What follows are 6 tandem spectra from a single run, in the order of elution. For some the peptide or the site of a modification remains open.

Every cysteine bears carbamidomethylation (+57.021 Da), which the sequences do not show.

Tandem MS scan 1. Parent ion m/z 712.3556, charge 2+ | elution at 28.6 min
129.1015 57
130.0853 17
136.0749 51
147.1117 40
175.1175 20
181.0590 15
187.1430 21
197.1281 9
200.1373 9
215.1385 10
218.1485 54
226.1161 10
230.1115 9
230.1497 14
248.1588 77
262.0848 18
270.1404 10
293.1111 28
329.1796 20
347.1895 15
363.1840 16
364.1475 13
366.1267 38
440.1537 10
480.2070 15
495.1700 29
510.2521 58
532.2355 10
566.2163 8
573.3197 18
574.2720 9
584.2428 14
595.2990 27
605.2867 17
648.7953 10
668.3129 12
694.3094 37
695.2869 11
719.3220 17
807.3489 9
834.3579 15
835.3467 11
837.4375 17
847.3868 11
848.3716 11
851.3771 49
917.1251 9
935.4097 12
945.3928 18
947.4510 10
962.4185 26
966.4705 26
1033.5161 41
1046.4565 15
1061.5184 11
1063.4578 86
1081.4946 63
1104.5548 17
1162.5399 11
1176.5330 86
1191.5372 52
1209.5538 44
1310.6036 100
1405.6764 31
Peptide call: LTQDENKPIDTK, carrying a sodium ion in place of a proton (+21.982 Da) at an undetermined site
ID confidence: high
From protein: Radial spoke head protein 9 homolog (g.28612, A0A1B6FI50)
Marked peaks: y1 = 147.1117, y2 = 248.1588, y3 = 363.1840, y5 = 573.3197, y8 = 966.4705, y9 = 1081.4946, y10 = 1209.5538, y10++ = 605.2867, y11 = 1310.6036, b2 = 215.1385, b7 = 851.3771, b9 = 1061.5184, b10 = 1176.5330, y1-H2O = 129.1015, y1-NH3 = 130.0853, y2-H2O = 230.1497, y10-H2O = 1191.5372, b2-H2O = 197.1281, b7-NH3 = 834.3579, a2 = 187.1430, a9 = 1033.5161

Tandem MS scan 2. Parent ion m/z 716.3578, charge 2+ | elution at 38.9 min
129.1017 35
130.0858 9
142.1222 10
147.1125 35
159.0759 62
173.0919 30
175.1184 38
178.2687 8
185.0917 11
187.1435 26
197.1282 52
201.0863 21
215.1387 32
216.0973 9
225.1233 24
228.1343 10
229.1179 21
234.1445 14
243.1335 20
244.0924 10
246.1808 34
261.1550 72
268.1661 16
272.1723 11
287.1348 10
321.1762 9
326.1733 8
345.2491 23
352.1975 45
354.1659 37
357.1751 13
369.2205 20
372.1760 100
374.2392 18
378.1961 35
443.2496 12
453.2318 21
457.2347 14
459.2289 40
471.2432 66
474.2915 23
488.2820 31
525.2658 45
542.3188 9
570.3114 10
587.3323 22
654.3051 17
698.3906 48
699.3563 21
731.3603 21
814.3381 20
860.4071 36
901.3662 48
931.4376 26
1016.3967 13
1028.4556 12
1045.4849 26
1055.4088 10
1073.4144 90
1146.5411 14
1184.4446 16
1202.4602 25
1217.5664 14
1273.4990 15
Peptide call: LTATNAENNELNK
ID confidence: very high
Monoisotopic mass: 1430.7001 Da; Matched intensity: 28%; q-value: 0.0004; From protein: aconitate hydratase (g.37025, A0A1B6G2I2); Cleavage: one end was not made by the enzyme
Marked peaks: y1 = 147.1125, y2 = 261.1550, y3 = 374.2392, y6 = 731.3603, y7 = 860.4071, y8 = 931.4376, y9 = 1045.4849, y10 = 1146.5411, y11 = 1217.5664, b2 = 215.1387, y1-H2O = 129.1017, y1-NH3 = 130.0858, y9-NH3 = 1028.4556, b2-H2O = 197.1282, b3-H2O = 268.1661, a2 = 187.1435, int(ATN) = 287.1348, int(NEL) = 357.1751

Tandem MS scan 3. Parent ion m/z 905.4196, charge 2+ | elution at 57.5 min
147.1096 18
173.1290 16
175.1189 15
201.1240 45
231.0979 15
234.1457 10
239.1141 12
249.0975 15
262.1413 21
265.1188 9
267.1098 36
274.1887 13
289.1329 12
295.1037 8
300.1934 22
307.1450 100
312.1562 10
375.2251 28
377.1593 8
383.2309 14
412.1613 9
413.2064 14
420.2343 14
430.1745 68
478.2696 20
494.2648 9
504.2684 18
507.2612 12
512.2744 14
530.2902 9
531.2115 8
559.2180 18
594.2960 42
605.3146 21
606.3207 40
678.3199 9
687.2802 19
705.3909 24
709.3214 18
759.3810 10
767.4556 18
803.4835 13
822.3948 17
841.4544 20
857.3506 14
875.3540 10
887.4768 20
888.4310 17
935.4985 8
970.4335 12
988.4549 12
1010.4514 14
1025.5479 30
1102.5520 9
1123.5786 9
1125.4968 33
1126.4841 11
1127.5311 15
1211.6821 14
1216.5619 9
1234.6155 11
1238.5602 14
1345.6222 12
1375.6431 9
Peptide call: unassigned

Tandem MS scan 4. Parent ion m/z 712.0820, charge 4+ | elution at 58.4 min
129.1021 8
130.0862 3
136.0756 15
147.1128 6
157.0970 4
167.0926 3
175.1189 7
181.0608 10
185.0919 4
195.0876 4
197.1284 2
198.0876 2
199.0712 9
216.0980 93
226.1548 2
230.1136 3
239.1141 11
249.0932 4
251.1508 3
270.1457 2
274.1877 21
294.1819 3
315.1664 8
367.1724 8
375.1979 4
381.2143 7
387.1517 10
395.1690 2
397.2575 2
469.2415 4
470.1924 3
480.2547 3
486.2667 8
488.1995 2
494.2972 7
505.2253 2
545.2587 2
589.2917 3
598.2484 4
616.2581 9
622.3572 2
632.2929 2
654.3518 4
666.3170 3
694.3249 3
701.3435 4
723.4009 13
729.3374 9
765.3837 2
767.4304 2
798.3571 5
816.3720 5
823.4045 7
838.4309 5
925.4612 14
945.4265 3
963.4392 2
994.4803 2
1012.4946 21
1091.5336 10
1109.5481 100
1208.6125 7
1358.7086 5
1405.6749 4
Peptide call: THQIEGVYSNHGTCEYSNLEQHLK at M+1
ID confidence: high
Monoisotopic mass: 2843.2933 Da; Matched intensity: 12%; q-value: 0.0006; From protein: Spermatogenesis-associated protein 17 (g.13905, A0A1B6F9Y0)
Marked peaks: y1 = 147.1128, y3 = 397.2575, y5 = 654.3518, y6 = 767.4304, b2 = 239.1141, b3 = 367.1724, b4 = 480.2547, b6 = 666.3170, b7 = 765.3837, y1-H2O = 129.1021, y1-NH3 = 130.0862, immonium Y = 136.0756

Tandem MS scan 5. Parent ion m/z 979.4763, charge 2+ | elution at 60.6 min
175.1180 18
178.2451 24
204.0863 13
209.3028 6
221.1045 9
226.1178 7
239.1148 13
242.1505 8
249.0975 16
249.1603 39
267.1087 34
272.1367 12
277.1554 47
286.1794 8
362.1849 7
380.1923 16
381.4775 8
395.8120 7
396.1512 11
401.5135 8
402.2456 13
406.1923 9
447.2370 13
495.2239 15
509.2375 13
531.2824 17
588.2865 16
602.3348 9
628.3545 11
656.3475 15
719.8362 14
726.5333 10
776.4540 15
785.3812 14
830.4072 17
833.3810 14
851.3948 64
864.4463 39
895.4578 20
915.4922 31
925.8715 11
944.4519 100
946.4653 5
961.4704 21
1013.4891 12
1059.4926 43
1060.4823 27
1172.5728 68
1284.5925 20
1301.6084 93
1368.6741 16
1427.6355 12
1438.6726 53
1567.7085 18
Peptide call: LYLEHEIDNNNAEINR at M+1
ID confidence: very high
Monoisotopic mass: 1955.9337 Da; Matched intensity: 62%; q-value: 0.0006; From protein: Cilia- and flagella-associated protein 58 central coiled coil domain-containing protein (g.34947, A0A1B6ES40)
Marked peaks: y1 = 175.1180, y3 = 402.2456, y4 = 531.2824, y5 = 602.3348, y7 = 830.4072, y8 = 944.4519, y9 = 1059.4926, y10 = 1172.5728, y11 = 1301.6084, y12 = 1438.6726, y12++ = 719.8362, y13 = 1567.7085, b2 = 277.1554, b5 = 656.3475, b6 = 785.3812, b8 = 1013.4891, y2-NH3 = 272.1367, y11-NH3 = 1284.5925, a2 = 249.1603, int(EH-CO) = 239.1148, int(EH-H2O) = 249.0975, int(EH) = 267.1087, int(LEH-H2O) = 362.1849, int(LEH) = 380.1923, int(EHE) = 396.1512, int(LEHE) = 509.2375

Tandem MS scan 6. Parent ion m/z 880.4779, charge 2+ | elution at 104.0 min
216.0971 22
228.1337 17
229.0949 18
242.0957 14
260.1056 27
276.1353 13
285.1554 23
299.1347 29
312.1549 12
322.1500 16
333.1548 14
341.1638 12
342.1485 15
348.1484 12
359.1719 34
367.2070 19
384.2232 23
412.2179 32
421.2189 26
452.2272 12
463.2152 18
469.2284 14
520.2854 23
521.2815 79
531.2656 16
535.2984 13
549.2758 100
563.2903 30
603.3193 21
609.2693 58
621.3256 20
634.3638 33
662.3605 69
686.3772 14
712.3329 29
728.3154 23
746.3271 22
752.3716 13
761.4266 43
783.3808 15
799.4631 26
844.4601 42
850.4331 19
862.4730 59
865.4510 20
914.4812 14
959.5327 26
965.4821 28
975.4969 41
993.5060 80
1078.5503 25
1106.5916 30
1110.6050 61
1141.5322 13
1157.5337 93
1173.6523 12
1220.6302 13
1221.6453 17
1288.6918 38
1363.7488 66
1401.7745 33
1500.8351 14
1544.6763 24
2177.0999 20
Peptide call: QMVIDTLSE[Methyl]QIEVLK
ID confidence: very low
Other contenders: QMVIDTLSEQIE[Methyl]VLK, very low
Marked peaks under the best match: y8 = 959.5327, y10 = 1173.6523, y11 = 1288.6918, y12 = 1401.7745, y13 = 1500.8351, b2 = 260.1056, b3 = 359.1719, b2-H2O = 242.0957, b3-H2O = 341.1638, b3-NH3 = 342.1485

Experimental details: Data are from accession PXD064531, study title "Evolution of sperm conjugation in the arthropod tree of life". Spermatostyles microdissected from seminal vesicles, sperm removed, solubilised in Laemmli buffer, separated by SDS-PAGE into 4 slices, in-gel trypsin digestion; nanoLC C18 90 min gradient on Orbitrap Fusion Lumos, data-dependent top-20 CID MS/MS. Conditions of this sample: organism: Cuerna striata; material: spermatostyles (pooled from several males); extract: SDS-PAGE gel slice, in-gel tryptic digest; fraction: gel slice 3. The sample was digested using trypsin. Data were collected on Orbitrap Fusion Lumos.